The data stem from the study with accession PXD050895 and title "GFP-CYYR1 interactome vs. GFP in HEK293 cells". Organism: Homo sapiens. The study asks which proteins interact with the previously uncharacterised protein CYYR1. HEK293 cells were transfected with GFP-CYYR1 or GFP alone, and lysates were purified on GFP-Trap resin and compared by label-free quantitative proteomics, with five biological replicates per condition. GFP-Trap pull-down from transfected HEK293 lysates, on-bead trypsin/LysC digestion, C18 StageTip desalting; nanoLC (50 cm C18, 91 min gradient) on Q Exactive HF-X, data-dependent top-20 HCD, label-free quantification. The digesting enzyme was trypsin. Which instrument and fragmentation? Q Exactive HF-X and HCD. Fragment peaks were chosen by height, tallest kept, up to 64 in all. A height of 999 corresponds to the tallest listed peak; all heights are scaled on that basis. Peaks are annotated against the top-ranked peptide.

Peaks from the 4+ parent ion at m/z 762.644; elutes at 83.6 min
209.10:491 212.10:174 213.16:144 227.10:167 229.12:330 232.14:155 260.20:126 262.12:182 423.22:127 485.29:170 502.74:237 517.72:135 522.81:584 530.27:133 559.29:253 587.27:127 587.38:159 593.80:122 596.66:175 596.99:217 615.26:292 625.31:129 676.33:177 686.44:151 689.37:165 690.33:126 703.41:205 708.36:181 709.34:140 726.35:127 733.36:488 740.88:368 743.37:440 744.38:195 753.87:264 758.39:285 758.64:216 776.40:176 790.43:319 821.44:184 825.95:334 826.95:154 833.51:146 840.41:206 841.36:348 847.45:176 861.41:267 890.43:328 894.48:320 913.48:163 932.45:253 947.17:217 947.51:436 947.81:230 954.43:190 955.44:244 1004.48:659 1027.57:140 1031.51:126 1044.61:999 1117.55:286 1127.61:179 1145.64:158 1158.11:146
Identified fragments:
790.43 → y14++
825.95 → y15++
894.48 → y16++
596.66 → y16+++
1158.11 → y20++
913.48 → y24+++
947.17 → y25+++
209.10 → b2
517.72 → b9++
847.45 → y7-NH3
587.27 → b6-H2O
690.33 → b12-H2O++
726.35 → b13-NH3++
758.39 → precursor-NH3++++
596.99 → y16+++ isotope
758.64 → precursor-NH3++++ isotope
947.51 → y25+++ isotope
Best match: AHTSAHQWDLLHAGLDAFLVVGDVYRR [0.90]
Theoretical neutral mass: 3046.5526 Da; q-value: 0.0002; From protein: Phenylalanine--tRNA ligase, mitochondrial (FARS2, O95363); Location: 154-180; Taxon: Homo sapiens; Measured neutral mass: 3046.547 Da; Stretches of unproven order: A1-H2, S4-Q7, W8-D9, G14-R27
Another precursor seems to contribute: VEEQEPELTSTPNFVVEVIK (3+), giving b2 229.12, y2 260.20, y5 587.38, b5 615.26, y6 686.44, y7 833.51, b7 841.36, b8 954.43, y9 1044.61